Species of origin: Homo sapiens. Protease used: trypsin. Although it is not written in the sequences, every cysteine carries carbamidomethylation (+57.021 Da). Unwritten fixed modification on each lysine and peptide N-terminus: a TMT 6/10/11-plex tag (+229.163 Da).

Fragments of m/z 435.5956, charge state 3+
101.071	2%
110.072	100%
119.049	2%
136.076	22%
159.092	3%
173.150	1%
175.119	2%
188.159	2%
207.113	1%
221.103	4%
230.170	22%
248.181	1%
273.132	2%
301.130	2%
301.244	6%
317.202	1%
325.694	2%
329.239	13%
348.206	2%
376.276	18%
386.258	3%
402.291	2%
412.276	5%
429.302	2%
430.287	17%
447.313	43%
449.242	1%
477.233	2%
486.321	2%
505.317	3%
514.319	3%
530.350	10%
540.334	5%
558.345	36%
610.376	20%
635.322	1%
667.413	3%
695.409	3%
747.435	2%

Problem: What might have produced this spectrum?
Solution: VTQHYAK
Confidence: very high
Not ruled out: n/a

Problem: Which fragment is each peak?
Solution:
101.071: Q immonium
110.072: H immonium
136.076: Y immonium
230.170: cleaved tag
273.132: int HY-CO
301.130: int HY
301.244: a1
329.239: b1
348.206: b4 2+
376.276: y1
402.291: a2
412.276: b2-H2O
429.302: y2-H2O
430.287: b2
447.313: y2
530.350: a3
540.334: b3-H2O
558.345: b3
610.376: y3
667.413: a4
695.409: b4
747.435: y4

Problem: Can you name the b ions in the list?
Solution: b1, b2, b3 and b4.

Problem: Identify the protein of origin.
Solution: Tyrosine-protein kinase SYK (SYK, P43405), residues 503 to 509.

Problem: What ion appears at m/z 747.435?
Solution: The m/z 747.435 peak is y4, meaning the last 4 residues (HYAK), charge 1+.

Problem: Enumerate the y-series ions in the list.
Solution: y1, y2, y3 and y4.